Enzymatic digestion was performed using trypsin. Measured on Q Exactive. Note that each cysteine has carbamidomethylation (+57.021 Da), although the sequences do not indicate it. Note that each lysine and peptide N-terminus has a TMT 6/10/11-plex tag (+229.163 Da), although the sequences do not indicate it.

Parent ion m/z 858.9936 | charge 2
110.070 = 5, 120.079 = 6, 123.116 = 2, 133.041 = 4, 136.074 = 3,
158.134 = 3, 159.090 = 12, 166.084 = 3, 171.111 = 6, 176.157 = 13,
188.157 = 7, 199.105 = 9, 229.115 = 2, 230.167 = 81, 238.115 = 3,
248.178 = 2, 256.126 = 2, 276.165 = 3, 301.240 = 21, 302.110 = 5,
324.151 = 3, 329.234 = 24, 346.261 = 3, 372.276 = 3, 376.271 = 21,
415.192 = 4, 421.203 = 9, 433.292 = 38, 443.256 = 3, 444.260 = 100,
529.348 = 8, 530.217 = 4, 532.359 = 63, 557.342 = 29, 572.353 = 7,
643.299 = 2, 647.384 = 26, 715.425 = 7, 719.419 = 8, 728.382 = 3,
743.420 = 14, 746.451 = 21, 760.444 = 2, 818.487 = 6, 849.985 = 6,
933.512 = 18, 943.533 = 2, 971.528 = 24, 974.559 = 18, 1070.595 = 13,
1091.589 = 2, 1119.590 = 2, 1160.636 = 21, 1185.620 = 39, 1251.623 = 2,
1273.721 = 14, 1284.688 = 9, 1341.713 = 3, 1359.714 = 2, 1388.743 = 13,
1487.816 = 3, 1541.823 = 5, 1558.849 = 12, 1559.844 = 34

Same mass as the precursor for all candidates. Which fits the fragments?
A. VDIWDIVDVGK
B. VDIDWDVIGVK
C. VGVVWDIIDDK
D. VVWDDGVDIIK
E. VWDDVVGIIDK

Answer A: VDIWDIVDVGK.

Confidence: 0.99
Fragment annotation: 376.271 (y1) | 433.292 (y2) | 532.359 (y3) | 647.384 (y4) | 746.451 (y5) | 974.559 (y7) | 1160.636 (y8) | 1273.721 (y9) | 1388.743 (y10) | 329.234 (b1) | 444.260 (b2) | 557.342 (b3) | 743.420 (b4) | 971.528 (b6) | 1070.595 (b7) | 1185.620 (b8) | 1284.688 (b9) | 1341.713 (b10) | 301.240 (a1) | 529.348 (a3) | 715.425 (a4) | 943.533 (a6) | 849.985 (parent-H2O^2+) | 229.115 (internal-DI) | 302.110 (internal-WD) | 415.192 (internal-DIW) | 530.217 (internal-DIWD) | 159.090 (W immonium) | 230.167 (intact tag)